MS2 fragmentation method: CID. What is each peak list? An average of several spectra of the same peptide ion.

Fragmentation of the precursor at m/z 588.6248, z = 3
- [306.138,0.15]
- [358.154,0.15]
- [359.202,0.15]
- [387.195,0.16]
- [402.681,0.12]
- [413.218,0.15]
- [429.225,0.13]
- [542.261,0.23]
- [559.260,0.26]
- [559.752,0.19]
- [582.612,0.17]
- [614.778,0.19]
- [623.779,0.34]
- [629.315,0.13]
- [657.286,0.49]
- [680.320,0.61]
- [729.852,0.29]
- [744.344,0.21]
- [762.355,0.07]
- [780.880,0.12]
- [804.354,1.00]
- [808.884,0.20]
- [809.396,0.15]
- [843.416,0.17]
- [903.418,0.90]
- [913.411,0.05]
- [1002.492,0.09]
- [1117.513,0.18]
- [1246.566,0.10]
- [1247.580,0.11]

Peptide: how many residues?
15 residues.

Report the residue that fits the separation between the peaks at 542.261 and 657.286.
Gap of 115.025 observed, consistent with residue mass 115.027 for aspartate (D).

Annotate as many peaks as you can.
y3 +HTR 413.218
y4 +E 542.261
y5 +D 657.286
y6 +F 804.354
y6(2+) 402.681
y7 +V 903.418
y8 +V 1002.492
y9 +N(+0.98) 1117.513
y9(2+) 559.260
y10 +E 1246.566
y10(2+) 623.779
y11(2+) +L 680.320
y12(2+) +V 729.852
y14(2+) +GT 808.884
b3 +FGT 306.138
b7 762.355
y10-H2O(2+) 614.778
b4-H2O 387.195
b6-H2O 629.315
b7-H2O 744.344
b8-H2O 843.416
precursor-H2O(3+) 582.612
int. LEN(+0.98) 358.154
y9(2+) 13C 559.752
y14(2+) 13C 809.396
y10 13C 1247.580

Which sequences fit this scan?
FGTVLEN(+0.98)VVFDEHTR (0.99)

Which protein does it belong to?
Phosphoenolpyruvate carboxykinase (ATP) (Q9SLZ0), residues 422 to 436.

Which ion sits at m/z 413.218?
At m/z 413.218 the ion is y3, which denotes the last 3 residues (HTR), charge 1+.

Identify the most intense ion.
mz=804.354; ion=y6; description=the last 6 residues (FDEHTR), charge 1+

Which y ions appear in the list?
y3, y4, y5, y6, y7, y8, y9, y10, y11, y12 and y14.